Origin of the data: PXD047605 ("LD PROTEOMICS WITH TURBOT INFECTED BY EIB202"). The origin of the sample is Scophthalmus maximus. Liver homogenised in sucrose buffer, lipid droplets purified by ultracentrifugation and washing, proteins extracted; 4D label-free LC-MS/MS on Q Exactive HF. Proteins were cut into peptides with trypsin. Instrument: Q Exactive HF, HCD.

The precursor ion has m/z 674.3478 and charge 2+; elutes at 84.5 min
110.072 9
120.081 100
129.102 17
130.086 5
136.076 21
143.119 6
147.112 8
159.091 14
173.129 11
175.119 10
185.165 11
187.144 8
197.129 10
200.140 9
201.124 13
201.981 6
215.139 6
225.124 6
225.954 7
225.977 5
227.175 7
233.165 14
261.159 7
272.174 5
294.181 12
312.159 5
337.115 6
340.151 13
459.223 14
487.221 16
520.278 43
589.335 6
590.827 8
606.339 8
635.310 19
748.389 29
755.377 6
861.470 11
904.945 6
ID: (-17.03)-QLDFILDPEFK
Confidence: 99%
Modifications: cyclisation to pyroglutamate on the N-terminus | Share of listed intensity explained: 65% | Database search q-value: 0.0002
What each peak is: {"immonium F": 120.081, "y4": 520.278, "y6": 748.389, "y5": 635.310, "y1-H2O": 129.102, "b4": 487.221, "FI-CO internal": 233.165, "a4": 459.223, "b3": 340.151, "y2": 294.181, "y7": 861.470, "a2": 197.129, "y1": 147.112, "FI internal": 261.159, "IL internal": 227.175, "b2": 225.124, "a3": 312.159, "y1-NH3": 130.086}